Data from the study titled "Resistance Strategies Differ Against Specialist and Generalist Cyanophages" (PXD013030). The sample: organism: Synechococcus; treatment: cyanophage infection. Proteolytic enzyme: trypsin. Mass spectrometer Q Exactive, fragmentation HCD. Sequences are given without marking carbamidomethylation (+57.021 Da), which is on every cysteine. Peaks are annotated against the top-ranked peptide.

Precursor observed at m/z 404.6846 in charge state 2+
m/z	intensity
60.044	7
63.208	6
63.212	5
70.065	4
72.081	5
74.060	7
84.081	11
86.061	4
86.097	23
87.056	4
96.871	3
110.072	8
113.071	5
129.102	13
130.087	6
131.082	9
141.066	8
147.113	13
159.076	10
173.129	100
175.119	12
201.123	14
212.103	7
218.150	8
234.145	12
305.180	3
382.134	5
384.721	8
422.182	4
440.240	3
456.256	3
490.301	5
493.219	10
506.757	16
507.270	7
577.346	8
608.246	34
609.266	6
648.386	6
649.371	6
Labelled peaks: a2 173.129, y5 608.246, Imm-L/I 86.097, b2 201.123, y1 175.119, int. AS 159.076, y4 493.219, int. AS-CO 131.082, int. AS-H2O 141.066, a1 60.044, y3 422.182
Peptide: SLDASCR
P(correct): 95%
Modifications: only the fixed ones | Calculated monoisotopic mass: 807.3545 Da | Precursor error: +0.2 ppm | Order not shown by the fragments: S1-L2, S5-C6